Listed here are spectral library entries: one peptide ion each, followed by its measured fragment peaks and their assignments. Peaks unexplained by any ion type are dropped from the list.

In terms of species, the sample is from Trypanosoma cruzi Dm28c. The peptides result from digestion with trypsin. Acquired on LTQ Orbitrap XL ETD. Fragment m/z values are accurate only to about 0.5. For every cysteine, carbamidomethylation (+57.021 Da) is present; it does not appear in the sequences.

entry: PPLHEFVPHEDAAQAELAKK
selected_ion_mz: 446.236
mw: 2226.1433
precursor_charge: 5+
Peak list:
m/z: 330.3; Int: 26 (y6++)
m/z: 346.3; Int: 54 (y3)
m/z: 361.3; Int: 29 (b6++)
m/z: 459.3; Int: 98 (y4)
m/z: 460.3; Int: 35 (y4 13C)
m/z: 522.9; Int: 31 (y10++)
m/z: 587.4; Int: 44 (y11++)
m/z: 588.3; Int: 39 (y5)
m/z: 685.6; Int: 75 (b12++)
m/z: 704.5; Int: 38 (y13++)
m/z: 721.0; Int: 100 (b13++)
m/z: 785.2; Int: 91 (b14++)
m/z: 820.5; Int: 49 (b7 or b15++)
Posterior probability: 0.99